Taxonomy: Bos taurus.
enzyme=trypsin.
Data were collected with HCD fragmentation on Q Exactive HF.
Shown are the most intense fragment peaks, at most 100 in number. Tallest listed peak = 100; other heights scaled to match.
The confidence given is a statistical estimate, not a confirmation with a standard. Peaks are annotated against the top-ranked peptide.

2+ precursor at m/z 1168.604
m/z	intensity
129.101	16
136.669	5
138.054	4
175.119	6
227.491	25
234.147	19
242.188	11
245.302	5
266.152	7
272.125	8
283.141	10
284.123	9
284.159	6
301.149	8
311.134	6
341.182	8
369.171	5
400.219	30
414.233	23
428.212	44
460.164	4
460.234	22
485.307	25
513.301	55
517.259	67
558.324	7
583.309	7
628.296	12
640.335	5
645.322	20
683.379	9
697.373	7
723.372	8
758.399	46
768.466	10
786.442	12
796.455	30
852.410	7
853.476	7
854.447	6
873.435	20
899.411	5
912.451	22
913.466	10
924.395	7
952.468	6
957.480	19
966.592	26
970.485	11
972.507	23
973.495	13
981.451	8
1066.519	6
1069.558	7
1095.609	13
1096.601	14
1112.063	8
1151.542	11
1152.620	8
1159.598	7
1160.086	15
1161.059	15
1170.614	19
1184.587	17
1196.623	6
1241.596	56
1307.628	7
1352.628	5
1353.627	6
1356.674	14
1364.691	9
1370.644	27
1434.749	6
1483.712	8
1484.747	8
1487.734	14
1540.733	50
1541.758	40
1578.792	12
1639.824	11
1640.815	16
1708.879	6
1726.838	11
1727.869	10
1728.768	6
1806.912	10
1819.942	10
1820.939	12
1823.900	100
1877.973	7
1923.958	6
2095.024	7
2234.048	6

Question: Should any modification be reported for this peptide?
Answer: Negative.

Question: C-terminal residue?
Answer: Lysine (K)

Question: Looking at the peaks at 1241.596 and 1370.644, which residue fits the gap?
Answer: The two peaks differ by 129.048; this matches glutamate (E), residue mass 129.043.

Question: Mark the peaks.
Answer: 234.147: y2; 460.234: y4; 517.259: y5; 645.322: y6; 758.399: y7; 873.435: y8; 972.507: y9; 1184.587: y11; 1241.596: y12; 1370.644: y13; 1483.712: y14; 1540.733: y15; 1639.824: y16; 1726.838: y17; 1823.900: y18; 912.451: y18^2; 2095.024: y21; 1112.063: y22^2; 242.188: b2; 414.233: b4; 513.301: b5; 796.455: b8; 853.476: b9; 1095.609: b11; 1152.620: b12; 1364.691: b14; 1578.792: b16; 1819.942: b18; 129.101: y1-H2O; 628.296: y6-NH3; 1352.628: y13-H2O; 1353.627: y13-NH3; 1806.912: y18-NH3; 723.372: b15-H2O^2; 485.307: a5; 1159.598: parent-H2O^2; 1160.086: parent-NH3^2; 272.125: int(GDV); 283.141: int(QGP); 284.123: int(EGP); 284.159: int(VPS); 301.149: int(KGD); 341.182: int(PSVG); 400.219: int(KGDV); 583.309: int(PSVGLE); 1640.815: y16+i; 1820.939: b18+i

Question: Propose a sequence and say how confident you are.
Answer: IKGDVPSVGLEGPDVDLQGPESK
Confidence: 0.99

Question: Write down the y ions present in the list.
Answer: y2, y4, y5, y6, y7, y8, y9, y11, y12, y13, y14, y15, y16, y17, y18, y21 and y22.

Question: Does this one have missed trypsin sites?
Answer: Missed cleavage count: 1; located after K2.

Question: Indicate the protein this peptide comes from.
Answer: AHNAK nucleoprotein (AHNAK, A0A3Q1NE82), residues 4952 to 4974.

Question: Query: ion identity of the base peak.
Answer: Ion y18 is the peak at m/z 1823.900: the last 18 residues (PSVGLEGPDVDLQGPESK), charge 1+.